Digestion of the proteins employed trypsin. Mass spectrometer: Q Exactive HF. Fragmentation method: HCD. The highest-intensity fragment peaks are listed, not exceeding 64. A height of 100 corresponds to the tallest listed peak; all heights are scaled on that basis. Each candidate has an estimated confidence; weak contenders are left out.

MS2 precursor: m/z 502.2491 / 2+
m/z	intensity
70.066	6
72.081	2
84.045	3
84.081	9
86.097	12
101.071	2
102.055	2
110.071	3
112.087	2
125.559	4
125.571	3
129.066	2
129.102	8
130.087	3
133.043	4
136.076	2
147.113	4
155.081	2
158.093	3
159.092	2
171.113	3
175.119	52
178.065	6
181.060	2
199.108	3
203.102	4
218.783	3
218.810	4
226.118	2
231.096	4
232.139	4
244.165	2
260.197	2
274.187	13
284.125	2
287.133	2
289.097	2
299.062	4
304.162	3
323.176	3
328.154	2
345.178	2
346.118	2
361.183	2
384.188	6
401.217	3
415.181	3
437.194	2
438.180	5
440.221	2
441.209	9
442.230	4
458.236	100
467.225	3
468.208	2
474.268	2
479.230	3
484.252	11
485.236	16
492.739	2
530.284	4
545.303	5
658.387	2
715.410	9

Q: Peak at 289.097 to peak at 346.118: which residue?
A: Subtraction gives 57.021, which matches the residue mass of glycine (G) (57.021).

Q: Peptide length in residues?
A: 9 residues long.

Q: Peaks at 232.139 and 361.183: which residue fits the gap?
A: For a gap of 129.044, the match is glutamate (E), with residue mass 129.043.

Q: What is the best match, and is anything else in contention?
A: C[Carbamidomethyl]QGLAIEGR, probability 0.90

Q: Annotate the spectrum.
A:
mz,ion
175.119,y1 +R
232.139,y2 +G
361.183,y3 +E
474.268,y4 +I
545.303,y5 +A
658.387,y6 +L
715.410,y7 +G
289.097,b2 +C[Carbamidomethyl]Q
346.118,b3 +G
158.093,y1-NH3
133.043,a1
84.045,immonium E-H2O
86.097,immonium L/I
101.071,immonium Q
102.055,immonium E
112.087,immonium R-NH3